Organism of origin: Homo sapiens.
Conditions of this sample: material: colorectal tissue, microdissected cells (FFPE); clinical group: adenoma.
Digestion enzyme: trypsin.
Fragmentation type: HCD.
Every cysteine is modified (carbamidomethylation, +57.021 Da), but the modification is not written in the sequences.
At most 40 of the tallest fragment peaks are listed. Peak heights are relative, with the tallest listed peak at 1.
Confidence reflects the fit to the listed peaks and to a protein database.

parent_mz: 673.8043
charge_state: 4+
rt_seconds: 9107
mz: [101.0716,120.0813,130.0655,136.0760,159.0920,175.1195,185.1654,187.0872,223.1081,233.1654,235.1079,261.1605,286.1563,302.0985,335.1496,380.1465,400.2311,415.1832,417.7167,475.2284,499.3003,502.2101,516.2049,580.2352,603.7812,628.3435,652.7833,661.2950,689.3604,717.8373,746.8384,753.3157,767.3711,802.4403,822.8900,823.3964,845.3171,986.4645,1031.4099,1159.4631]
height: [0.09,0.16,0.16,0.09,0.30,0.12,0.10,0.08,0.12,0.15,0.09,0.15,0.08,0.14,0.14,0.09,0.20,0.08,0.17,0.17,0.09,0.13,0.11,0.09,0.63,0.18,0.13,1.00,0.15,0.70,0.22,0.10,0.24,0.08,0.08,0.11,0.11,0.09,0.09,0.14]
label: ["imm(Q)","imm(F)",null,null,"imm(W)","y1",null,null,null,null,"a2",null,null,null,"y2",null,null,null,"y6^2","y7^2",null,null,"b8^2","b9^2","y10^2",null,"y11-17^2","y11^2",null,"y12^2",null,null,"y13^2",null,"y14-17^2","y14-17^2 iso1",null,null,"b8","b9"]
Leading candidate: DFSHPCTWQVLDGAEDTLRECR (90%)
PTMs: only the fixed ones
Molecular formula: C113H170N34O39S2
Theoretical neutral mass: 2691.1806 Da
Precursor error: +2.8 ppm
Cleavages seen: 9 of 21
From protein: Haloacid dehalogenase-like hydrolase domain-containing protein 3 (HDHD3, Q9BSH5)